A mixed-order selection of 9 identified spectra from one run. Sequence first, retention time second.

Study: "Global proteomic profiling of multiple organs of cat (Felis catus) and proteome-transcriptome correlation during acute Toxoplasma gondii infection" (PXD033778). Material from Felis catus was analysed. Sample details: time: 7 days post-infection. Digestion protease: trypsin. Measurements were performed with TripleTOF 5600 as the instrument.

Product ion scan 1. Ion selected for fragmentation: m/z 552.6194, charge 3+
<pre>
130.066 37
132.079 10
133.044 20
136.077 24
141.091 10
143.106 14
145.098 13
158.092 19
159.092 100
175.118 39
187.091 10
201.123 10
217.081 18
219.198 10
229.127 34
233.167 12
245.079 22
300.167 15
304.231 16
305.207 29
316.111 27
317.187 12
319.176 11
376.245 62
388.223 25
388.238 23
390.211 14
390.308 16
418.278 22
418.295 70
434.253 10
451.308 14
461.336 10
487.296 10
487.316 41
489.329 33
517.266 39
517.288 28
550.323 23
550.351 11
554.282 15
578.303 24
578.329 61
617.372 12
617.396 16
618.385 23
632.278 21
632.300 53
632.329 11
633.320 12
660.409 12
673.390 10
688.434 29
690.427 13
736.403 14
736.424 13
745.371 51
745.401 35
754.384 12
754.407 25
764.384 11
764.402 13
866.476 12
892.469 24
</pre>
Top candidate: [iTRAQ8plex]-LC[Carbamidomethyl]WFLDEAAAR
Reliability: 99%
Interpreted peaks: y1-NH3 158.092, immonium W 159.092, y1 175.118, y2-NH3 229.127, y3-NH3 300.167, internal DEA 316.111, y3 317.187, y4 388.223, a1 390.308, b1 418.295, y5 517.266, a2 550.323, b2 578.329, y6 632.300, a3 736.403, y7 745.371, b3 764.402, y8 892.469
RT (min): 51.9

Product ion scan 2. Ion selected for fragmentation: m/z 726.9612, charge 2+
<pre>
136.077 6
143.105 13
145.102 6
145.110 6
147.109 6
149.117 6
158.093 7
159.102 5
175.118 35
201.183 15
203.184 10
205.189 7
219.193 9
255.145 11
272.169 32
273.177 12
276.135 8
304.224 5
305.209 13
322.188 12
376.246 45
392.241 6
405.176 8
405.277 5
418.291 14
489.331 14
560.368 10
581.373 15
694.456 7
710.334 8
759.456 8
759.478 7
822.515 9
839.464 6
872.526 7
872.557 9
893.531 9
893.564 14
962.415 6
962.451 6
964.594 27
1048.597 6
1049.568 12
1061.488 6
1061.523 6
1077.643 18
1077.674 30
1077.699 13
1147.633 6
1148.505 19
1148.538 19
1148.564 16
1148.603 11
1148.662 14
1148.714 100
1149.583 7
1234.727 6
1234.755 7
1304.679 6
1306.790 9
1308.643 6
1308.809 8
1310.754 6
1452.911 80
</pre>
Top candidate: [iTRAQ8plex]-ALAAQLPVLPR
Reliability: 99%
Interpreted peaks: y1-NH3 158.093, y1 175.118, y2-NH3 255.145, y2 272.169, cleaved tag 305.209, b1 376.246, b2 489.331, b3 560.368, y5 581.373, y6 694.456, b5 759.456, y7 822.515, b6 872.557, y8 893.564, y9 964.594, y10 1077.674, p 1452.911
RT (min): 37.4

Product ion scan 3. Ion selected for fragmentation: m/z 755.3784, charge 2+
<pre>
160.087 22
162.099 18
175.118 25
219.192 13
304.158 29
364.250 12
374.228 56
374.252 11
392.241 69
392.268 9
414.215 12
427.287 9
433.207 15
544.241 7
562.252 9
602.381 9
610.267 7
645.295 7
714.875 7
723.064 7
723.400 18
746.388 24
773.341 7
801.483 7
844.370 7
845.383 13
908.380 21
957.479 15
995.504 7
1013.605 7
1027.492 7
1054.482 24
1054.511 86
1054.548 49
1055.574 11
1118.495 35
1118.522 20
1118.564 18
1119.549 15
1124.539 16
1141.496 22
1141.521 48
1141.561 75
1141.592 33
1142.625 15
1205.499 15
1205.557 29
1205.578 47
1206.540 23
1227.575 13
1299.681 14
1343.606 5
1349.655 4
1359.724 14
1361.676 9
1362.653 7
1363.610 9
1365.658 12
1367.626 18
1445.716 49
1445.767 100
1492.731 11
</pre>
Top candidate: [iTRAQ8plex]-SPLAQM[Oxidation]EEER
Reliability: 99%
Interpreted peaks: y1 175.118, y2 304.158, a1 364.250, b1 392.241, y3 433.207, y4-H2O 544.241, y4 562.252, b3 602.381, p-H2O^2 746.388, y6-CH4SO 773.341, b5 801.483, y7 908.380, y9-CH4SO 1054.511, y9 1118.522
RT (min): 18.1

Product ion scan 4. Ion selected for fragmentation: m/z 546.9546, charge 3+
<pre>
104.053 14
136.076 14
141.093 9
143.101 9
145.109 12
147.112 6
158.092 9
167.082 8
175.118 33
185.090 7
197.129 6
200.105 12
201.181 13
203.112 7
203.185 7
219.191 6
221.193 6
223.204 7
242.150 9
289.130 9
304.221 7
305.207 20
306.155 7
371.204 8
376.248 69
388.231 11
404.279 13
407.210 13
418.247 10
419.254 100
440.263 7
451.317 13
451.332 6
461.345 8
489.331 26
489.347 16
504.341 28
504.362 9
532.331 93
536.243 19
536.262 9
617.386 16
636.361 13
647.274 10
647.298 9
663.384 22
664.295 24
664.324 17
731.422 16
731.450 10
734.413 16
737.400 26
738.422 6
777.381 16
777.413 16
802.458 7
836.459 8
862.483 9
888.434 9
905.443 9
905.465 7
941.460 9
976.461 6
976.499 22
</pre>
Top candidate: [iTRAQ8plex]-NLMAQLQETMR
Reliability: 99%
Interpreted peaks: immonium M 104.053, y1-NH3 158.092, y1 175.118, internal QL 242.150, y2-NH3 289.130, y2 306.155, y3 407.210, b1 419.254, a2 504.341, b2 532.331, y4 536.243, y5-NH3 647.274, b3 663.384, y5 664.295, b4 734.413, y6 777.381, b5 862.483, y7-NH3 888.434, y7 905.443, y8 976.499
RT (min): 40.8

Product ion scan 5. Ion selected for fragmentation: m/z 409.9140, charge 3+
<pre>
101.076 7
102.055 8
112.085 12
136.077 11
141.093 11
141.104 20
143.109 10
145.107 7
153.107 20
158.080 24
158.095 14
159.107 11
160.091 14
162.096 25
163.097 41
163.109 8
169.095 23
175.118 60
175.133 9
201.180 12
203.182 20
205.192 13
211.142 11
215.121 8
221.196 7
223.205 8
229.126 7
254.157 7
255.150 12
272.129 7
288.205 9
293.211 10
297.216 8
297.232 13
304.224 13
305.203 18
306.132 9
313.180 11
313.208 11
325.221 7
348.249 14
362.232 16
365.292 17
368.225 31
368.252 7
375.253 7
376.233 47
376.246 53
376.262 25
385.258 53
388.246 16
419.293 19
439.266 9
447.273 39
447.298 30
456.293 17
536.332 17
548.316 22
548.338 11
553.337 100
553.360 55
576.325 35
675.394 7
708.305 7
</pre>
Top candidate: [iTRAQ8plex]-AAEVPAPIR
Reliability: 99%
Interpreted peaks: immonium E 102.055, immonium R-NH3 112.085, y1-NH3 158.095, y1 175.118, y2 288.205, a1 348.249, y3-NH3 368.225, b1 376.246, y3 385.258, a2 419.293, y4-NH3 439.266, y4 456.293, a3 548.338, y5 553.337, b3 576.325, b4 675.394
RT (min): 23.9

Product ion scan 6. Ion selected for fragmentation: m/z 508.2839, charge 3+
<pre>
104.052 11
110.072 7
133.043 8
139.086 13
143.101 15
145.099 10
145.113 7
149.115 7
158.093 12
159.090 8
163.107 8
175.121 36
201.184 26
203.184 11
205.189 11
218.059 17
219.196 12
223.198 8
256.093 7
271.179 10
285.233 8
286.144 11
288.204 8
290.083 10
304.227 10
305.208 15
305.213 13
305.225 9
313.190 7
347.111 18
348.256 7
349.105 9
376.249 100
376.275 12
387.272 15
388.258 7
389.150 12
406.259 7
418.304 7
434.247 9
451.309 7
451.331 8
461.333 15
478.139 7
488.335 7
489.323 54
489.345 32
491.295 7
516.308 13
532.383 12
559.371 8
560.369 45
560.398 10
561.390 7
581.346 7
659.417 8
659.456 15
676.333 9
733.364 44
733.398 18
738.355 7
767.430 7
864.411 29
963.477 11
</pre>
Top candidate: [iTRAQ8plex]-ALAVMGC[Carbamidomethyl]EVLR
Reliability: 99%
Interpreted peaks: immonium M 104.052, immonium C(cam) 133.043, y1-NH3 158.093, y1 175.121, internal GC[Carbamidomethyl] 218.059, y2-NH3 271.179, y2 288.204, cleaved tag 305.213, a1 348.256, b1 376.249, y3 387.272, internal C[Carbamidomethyl]EV 389.150, a2 461.333, internal MGC[Carbamidomethyl]E 478.139, y4 516.308, a3 532.383, b3 560.369, y5 676.333, y6 733.364, y7 864.411, y8 963.477
RT (min): 40.8

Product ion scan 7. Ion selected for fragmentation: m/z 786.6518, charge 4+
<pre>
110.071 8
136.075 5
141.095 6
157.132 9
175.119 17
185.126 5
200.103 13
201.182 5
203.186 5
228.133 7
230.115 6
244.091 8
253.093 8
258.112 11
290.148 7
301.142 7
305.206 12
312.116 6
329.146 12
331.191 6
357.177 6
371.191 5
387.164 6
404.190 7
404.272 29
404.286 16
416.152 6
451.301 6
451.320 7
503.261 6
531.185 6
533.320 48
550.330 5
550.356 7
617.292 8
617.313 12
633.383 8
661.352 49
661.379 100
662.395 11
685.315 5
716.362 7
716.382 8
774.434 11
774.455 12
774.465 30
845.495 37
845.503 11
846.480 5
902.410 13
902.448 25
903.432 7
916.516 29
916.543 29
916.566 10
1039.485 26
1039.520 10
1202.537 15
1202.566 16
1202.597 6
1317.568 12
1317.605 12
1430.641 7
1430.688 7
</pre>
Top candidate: [iTRAQ8plex]-VEQIAAIAQELNELDYHDAVNVNDR
Reliability: 99%
Interpreted peaks: immonium H 110.071, immonium Y 136.075, y1 175.119, internal AQ 200.103, internal LN 228.133, internal NE 244.091, internal HD 253.093, y2 290.148, internal AQE 329.146, internal ELN 357.177, internal EQI 371.191, y3-NH3 387.164, y3 404.190, b1 404.286, y4 503.261, internal DYHD 531.185, b2 533.320, y5 617.292, a3 633.383, b3 661.379, y6 716.362, b4 774.465, b5 845.503, y8 902.448, b6 916.543, y9 1039.485, y10 1202.566, y11 1317.568, y12 1430.688
RT (min): 52.4

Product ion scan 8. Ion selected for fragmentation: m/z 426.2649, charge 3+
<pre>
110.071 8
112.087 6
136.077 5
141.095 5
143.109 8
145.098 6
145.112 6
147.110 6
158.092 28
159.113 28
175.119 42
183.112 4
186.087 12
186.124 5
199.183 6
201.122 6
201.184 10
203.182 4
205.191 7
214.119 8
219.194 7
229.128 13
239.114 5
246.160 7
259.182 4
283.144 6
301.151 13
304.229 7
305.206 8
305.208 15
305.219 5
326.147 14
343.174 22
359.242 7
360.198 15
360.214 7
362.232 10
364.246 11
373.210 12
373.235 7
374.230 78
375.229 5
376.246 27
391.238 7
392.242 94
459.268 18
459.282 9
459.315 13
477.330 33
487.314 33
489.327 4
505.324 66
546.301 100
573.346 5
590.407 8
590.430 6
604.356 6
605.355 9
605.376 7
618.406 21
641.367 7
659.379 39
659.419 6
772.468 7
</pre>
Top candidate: [iTRAQ8plex]-SLLLSVNAR
Reliability: 99%
Interpreted peaks: immonium R-NH3 112.087, y1-NH3 158.092, y1 175.119, internal LS-H2O 183.112, internal NA 186.087, internal VN-CO 186.124, internal LS 201.122, internal VN 214.119, y2-NH3 229.128, y2 246.160, internal SVN 301.151, y3-NH3 343.174, y3 360.198, a1 364.246, b1 392.242, y4 459.268, a2 477.330, b2-H2O 487.314, b2 505.324, y5 546.301, a3 590.407, b3 618.406, y6-H2O 641.367, y6 659.379, y7 772.468
RT (min): 31.6

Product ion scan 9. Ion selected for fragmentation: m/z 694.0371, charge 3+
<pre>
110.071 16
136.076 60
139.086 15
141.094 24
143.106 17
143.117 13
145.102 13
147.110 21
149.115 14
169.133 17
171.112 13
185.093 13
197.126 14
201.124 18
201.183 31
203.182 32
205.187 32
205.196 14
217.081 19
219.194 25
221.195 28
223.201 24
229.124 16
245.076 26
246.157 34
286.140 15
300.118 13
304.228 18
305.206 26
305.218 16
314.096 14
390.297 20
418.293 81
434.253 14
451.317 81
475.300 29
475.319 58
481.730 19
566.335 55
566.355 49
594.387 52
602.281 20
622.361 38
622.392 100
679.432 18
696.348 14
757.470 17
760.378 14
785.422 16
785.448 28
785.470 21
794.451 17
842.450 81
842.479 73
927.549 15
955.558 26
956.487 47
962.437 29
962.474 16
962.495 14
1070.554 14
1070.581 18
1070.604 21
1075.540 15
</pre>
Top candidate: [iTRAQ8plex]-LGFYGLDESDLDK[iTRAQ8plex]
Reliability: 99%
Interpreted peaks: immonium Y 136.076, internal GLD 286.140, a1 390.297, b1 418.293, y1 451.317, b2 475.319, y2 566.355, a3 594.387, b3 622.392, y3 679.432, b4 785.448, y4 794.451, b5 842.479, b6 955.558, b7 1070.581
RT (min): 40.5